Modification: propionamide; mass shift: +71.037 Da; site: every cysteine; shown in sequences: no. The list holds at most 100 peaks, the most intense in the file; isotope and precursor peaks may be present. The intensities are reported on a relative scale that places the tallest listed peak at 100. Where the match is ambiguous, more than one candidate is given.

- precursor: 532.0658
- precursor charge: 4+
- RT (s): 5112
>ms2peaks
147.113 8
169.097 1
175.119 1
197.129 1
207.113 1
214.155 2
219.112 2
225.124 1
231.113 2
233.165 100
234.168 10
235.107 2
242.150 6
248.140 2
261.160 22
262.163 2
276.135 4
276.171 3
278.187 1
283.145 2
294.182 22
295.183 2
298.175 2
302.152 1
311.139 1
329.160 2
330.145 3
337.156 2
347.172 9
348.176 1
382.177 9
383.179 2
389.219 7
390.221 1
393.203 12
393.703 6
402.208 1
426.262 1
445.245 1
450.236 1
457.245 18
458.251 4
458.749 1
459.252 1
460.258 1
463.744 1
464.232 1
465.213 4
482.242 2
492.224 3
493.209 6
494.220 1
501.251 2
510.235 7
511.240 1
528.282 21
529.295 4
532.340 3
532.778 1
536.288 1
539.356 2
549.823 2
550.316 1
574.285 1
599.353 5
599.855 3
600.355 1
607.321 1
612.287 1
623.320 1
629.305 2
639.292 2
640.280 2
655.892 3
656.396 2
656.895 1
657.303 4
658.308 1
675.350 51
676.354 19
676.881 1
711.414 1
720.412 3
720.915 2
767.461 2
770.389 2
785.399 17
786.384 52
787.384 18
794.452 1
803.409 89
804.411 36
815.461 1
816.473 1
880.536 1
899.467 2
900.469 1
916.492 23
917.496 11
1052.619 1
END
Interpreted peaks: 147.11 y1, 549.82 y10 2+, 599.35 y11 2+, 655.89 y12 2+, 720.41 y13 2+, 539.36 b5, 815.46 b7, 711.41 y13-H2O 2+, 599.86 y11 2+ isotope, 600.36 y11 2+ 2nd isotope, 656.40 y12 2+ isotope, 656.90 y12 2+ 2nd isotope, 720.92 y13 2+ isotope
Leading candidate: KIPSLFEIVVRPTGQLAEK
ID confidence: fairly high
Not ruled out: -
Mods: none
Formula: C98H165N25O27
Calculated monoisotopic mass: 2124.2307 Da
Precursor mass error: +1.6 ppm
Bond coverage: 6 of 18
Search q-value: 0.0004
Protein: Zinc finger CCCH domain-containing protein 4 (ZC3H4, Q9UPT8)

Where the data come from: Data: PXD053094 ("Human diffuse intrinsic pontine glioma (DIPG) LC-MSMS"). Species sampled: Homo sapiens. Recorded for this sample: material: anti-Flag immunoprecipitate from whole-cell lysate; extract: Flag affinity pull-down, SDS-PAGE gel bands. The protease used was trypsin. Fragmentation was carried out by HCD, with Q Exactive HF as the instrument.